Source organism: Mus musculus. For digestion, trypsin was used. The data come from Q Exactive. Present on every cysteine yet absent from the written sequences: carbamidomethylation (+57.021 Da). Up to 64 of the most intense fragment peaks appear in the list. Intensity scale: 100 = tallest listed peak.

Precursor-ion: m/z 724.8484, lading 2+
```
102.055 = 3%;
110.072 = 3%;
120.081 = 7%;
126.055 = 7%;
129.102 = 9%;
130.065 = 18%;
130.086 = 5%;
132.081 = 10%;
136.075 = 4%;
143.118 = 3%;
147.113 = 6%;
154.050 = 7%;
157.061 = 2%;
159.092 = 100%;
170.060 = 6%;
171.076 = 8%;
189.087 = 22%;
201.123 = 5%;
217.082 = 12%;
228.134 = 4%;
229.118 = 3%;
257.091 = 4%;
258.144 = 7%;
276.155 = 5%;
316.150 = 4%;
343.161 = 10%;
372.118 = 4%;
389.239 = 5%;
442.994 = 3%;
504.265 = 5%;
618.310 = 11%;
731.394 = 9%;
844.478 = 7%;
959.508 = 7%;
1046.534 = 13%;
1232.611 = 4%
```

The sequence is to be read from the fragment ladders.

The precursor is at m/z 724.8484, its charge is 2+, and its neutral mass is 1447.682 Da.

Here is the y series, read from the C-terminus and starting from water plus a proton (19.018):
y1 147.113: +128.095 = K
y2 276.155: +129.042 = maybe E
y3 389.239: +113.084 = L/I
y4 504.265: +115.026 = D
y5 618.310: +114.045 = N
y6 731.394: +113.084 = L/I
y7 844.478: +113.084 = L/I
y8 959.508: +115.030 = D
y9 1046.534: +87.026 = S
y10 1232.611: +186.077 = W
From the last y ion to the whole peptide (MH+): 216.08 = perhaps D + T, or E + S (order unknown)

Result: [gap 216.08]WSDLLNDL[gap 129.042]K, incomplete where a mass is shown. Read L as L or I.

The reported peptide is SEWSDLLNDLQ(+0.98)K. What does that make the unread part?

The gap of 216.08 is SE, calculated 216.075.
The gap of 129.042 is Q(+0.98), calculated 129.043.
The peptide's calculated mass is 1447.683 Da.

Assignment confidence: 99%
Peak assignments: {"imm(E)": 102.055, "y1-H2O": 129.102, "y1-NH3": 130.086, "y1": 147.113, "imm(W)": 159.092, "a2": 189.087, "internal DL-CO": 201.123, "b2": 217.082, "internal LN": 228.134, "internal DL": 229.118, "y2-H2O": 258.144, "y2": 276.155, "internal SDL": 316.150, "internal LND": 343.161, "y3": 389.239, "y4": 504.265, "y5": 618.310, "y6": 731.394, "y7": 844.478, "y8": 959.508, "y9": 1046.534, "y10": 1232.611}